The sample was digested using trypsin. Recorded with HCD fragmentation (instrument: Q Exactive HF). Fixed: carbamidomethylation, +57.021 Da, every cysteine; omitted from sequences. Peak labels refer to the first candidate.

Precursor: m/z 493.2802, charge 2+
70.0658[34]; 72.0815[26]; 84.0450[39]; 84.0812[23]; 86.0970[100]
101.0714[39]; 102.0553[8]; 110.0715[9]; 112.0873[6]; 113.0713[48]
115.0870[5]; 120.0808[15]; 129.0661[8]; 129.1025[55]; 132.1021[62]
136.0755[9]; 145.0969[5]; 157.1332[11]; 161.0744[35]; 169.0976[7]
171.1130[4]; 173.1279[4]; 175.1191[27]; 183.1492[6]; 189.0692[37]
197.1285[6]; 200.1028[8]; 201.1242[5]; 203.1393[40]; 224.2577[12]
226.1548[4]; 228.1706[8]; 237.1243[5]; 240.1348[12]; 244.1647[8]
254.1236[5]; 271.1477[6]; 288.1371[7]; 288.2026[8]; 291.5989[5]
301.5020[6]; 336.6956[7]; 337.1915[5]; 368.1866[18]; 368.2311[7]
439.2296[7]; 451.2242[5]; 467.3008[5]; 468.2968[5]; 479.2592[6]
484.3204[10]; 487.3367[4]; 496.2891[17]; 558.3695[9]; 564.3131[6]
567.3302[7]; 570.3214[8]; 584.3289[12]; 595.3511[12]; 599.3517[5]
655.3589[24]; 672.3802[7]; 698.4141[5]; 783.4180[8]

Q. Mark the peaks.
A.
Imm-P	70.0658
Imm-V	72.0815
Imm-Q-NH3	84.0450
Imm-K-NH3	84.0812
Imm-L/I	86.0970
Imm-Q	101.0714
y1	132.1021
a2	161.0744
int PA	169.0976
b2	189.0692
int AQ	200.1028
y2	203.1393
int KP	226.1548
int VK	228.1706
int PAA	240.1348
b3	288.1371
int KPAA	368.2311
int PAAQA	439.2296
y6	570.3214
b6	584.3289
b7	655.3589
y7	698.4141
b8	783.4180

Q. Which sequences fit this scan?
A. GMVKPAAQAL
How sure: secure
Other candidates: none close